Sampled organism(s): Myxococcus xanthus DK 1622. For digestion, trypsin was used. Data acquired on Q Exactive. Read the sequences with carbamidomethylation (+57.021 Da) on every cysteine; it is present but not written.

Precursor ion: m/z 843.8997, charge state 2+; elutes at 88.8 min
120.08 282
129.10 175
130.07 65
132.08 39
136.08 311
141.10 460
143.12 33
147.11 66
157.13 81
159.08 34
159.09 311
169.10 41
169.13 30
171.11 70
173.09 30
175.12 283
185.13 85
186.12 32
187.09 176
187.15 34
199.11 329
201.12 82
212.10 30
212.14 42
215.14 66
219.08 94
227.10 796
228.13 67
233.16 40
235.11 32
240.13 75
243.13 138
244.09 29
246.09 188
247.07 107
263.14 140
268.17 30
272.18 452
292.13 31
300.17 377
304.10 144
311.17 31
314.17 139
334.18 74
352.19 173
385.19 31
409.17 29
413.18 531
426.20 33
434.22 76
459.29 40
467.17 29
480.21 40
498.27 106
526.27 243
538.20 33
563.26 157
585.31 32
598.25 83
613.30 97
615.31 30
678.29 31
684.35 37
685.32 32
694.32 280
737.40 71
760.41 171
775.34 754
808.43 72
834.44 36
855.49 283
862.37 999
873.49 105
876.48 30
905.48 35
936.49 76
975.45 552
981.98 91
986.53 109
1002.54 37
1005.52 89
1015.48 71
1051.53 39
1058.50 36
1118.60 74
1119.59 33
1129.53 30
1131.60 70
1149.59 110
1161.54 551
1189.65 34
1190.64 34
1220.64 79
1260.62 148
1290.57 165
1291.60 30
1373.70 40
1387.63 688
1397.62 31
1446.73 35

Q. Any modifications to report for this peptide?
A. None.

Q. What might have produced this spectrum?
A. LWPEWLSPDEVCR - near certain

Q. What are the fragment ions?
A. y7 at 862.37; int PE at 227.10; y6 at 775.34; y11 at 1387.63; y8 at 975.45; y9 at 1161.54; int WPE at 413.18; a2 at 272.18; b2 at 300.17; int PE-CO at 199.11; W immonium at 159.09; y1 at 175.12; y11²⁺ at 694.32; b4 at 526.27; y10 at 1290.57; y4 at 563.26; a4 at 498.27; int PEWLS at 613.30; int LS at 201.12; y3 at 434.22; y11-H2O²⁺ at 685.32; y5 at 678.29

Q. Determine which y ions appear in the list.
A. y1, y3, y4, y5, y6, y7, y8, y9, y10 and y11.